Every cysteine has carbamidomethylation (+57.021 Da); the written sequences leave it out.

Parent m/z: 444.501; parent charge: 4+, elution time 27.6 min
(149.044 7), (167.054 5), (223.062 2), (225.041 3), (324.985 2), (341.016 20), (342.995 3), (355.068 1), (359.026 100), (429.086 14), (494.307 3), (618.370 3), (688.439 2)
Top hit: ANTTAESLAGLKPAFRK
Certainty: possible
Runners-up: nothing close
Fragment matches: {"y5": 618.370, "y9 2+": 494.307}

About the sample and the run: The sample material stems from Mycolicibacterium smegmatis. The peptides result from digestion with trypsin. Acquisition: HCD on Orbitrap Fusion Lumos.